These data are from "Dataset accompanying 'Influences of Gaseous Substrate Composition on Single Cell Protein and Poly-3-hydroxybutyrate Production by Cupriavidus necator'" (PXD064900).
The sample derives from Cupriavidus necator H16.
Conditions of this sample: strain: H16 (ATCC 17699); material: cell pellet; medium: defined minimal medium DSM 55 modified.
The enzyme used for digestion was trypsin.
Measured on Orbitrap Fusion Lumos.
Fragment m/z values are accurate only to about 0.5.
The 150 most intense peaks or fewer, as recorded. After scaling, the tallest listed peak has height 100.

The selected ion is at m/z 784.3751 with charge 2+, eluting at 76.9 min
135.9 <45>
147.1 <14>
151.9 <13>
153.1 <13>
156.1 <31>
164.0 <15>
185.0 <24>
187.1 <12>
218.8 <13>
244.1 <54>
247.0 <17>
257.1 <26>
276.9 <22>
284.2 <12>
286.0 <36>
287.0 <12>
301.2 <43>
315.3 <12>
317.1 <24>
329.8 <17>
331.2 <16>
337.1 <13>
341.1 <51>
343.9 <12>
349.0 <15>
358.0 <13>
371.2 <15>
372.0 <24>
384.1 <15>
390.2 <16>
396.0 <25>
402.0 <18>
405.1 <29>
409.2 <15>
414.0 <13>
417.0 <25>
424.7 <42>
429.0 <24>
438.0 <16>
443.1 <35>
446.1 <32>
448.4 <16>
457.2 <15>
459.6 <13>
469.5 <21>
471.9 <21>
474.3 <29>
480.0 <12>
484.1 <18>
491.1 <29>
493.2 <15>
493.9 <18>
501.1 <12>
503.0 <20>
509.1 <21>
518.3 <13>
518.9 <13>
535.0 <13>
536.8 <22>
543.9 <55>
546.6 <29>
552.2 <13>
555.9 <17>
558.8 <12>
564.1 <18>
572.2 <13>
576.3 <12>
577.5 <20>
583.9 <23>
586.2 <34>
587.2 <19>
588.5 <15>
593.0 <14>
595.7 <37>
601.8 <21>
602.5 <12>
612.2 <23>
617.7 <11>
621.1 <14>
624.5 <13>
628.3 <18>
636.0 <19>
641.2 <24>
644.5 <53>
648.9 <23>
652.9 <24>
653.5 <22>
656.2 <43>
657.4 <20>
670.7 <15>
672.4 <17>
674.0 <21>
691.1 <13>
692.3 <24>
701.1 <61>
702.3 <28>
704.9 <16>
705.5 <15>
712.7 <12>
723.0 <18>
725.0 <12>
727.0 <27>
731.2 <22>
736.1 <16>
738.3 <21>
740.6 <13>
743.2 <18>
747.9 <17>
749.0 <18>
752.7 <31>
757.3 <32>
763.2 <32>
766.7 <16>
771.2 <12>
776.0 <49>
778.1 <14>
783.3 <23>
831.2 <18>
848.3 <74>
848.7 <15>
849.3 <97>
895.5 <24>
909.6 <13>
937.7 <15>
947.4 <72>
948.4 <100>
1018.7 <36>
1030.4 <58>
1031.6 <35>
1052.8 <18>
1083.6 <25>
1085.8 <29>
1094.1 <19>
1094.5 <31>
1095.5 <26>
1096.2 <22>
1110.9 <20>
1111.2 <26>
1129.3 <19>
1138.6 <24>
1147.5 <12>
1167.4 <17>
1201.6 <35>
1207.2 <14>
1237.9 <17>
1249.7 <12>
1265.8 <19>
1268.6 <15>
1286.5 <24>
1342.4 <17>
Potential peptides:
1) SSEGLM(+15.99)VFTGNANPK, probability 90%
Formula: C66H106N18O24S | Calculated monoisotopic mass: 1566.7348 Da | Error: +0.5 ppm | Explained intensity: 17% | Bonds covered: 7 of 14 | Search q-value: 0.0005 | Source protein: Ribose-phosphate pyrophosphokinase (prsA, Q0KEP8) | Protein's organism: Cupriavidus necator | Observed mass: 1566.736 Da | Stretches of unproven order: S1-L5, T9-N11, P14-K15
Matched peaks: 147.1 = y1 or a2, 244.1 = y2, 286.0 = b3-H2O, 358.0 = y3, 424.7 = y8++, 429.0 = y4, 474.3 = b5 or y9++, 621.1 = b6, 701.1 = y7, 848.3 = y8, 849.3 = b8-H2O, 947.4 = y9, 1094.5 = y10, 1095.5 = y10 M+1